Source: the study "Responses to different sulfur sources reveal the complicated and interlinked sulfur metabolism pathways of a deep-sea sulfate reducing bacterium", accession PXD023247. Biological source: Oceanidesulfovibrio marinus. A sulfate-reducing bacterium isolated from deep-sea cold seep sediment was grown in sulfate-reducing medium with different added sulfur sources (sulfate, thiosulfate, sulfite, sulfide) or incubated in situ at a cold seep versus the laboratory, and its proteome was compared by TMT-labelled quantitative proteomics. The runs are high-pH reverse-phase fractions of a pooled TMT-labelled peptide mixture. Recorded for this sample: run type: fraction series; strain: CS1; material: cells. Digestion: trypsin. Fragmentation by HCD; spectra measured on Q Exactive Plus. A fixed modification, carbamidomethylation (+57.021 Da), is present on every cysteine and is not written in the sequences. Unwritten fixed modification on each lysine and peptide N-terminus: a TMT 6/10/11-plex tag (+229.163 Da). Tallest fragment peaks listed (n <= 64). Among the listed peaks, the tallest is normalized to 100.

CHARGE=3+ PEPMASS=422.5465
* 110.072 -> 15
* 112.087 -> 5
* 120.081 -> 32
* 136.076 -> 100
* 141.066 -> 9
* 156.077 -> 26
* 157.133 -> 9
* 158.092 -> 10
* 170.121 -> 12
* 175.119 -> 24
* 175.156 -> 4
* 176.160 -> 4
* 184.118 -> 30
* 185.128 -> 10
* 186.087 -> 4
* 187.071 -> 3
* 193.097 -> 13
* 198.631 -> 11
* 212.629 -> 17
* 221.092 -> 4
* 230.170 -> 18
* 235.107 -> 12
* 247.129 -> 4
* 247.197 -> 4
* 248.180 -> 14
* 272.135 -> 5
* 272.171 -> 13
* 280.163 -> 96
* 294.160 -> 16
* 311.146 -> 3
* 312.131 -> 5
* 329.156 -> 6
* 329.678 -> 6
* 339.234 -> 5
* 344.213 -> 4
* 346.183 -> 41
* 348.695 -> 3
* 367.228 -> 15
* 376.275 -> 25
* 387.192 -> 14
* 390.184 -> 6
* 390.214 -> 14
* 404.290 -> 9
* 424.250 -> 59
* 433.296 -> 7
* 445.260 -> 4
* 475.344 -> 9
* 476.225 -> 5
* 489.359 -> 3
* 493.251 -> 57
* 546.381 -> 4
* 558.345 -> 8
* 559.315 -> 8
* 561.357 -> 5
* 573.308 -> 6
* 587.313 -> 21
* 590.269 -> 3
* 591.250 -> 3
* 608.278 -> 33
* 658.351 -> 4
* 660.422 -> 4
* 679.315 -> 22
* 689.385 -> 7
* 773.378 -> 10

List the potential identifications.
HGYADFGNR (near certain, 99%)

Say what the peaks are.
175.12 = y1, 346.18 = y3, 493.25 = y4, 247.13 = y4(2+), 608.28 = y5, 679.32 = y6, 367.23 = b1, 184.12 = b1(2+), 424.25 = b2, 212.63 = b2(2+), 587.31 = b3, 294.16 = b3(2+), 658.35 = b4, 329.68 = b4(2+), 773.38 = b5, 387.19 = b5(2+), 158.09 = y1-17, 272.14 = y2-17, 329.16 = y3-17, 476.23 = y4-17, 590.27 = y5-18, 591.25 = y5-17, 339.23 = a1, 559.32 = a3, 187.07 = internal-AD, 193.10 = internal-GY-28, 221.09 = internal-GY, 235.11 = internal-YA, 110.07 = H immonium, 112.09 = R-17 immonium, 120.08 = F immonium, 136.08 = Y immonium, 230.17 = cleaved tag

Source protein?
Chaperone protein HtpG (htpG, A0ABX6NKX9), residues 385 to 393.